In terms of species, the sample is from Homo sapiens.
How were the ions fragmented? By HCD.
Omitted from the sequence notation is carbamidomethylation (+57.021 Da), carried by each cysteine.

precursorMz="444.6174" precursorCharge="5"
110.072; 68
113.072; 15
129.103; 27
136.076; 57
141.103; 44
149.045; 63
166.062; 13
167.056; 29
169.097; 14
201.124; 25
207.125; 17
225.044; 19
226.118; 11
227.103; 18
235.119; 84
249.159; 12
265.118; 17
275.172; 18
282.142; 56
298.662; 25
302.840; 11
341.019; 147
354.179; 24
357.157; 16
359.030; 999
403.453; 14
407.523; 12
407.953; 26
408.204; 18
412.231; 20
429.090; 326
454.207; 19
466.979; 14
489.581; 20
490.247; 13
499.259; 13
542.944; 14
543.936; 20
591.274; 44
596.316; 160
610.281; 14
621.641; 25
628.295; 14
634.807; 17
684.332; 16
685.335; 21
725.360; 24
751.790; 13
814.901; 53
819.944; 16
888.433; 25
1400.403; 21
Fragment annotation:
275.172,y3 +GAK
412.231,y4 +H
499.259,y5 +S
596.316,y6 +P
298.662,y6^2
725.360,y7 +E
888.433,y8 +Y
814.901,y15^2
621.641,y17^3 +PH
684.332,y19^3 +GM
169.097,b2 +PA
226.118,b3 +G
357.157,b4 +M
454.207,b5 +P
591.274,b6 +H
129.103,y1-H2O
201.124,y2-NH3
354.179,y7-H2O^2
141.103,a2
628.295,int. PETGKD
110.072,H immonium
136.076,Y immonium
Putative IDs:
1. PAGMPHPETGKDLYEPSHGAK (secure, 99%)
Modified residues: none
Taxon: Homo sapiens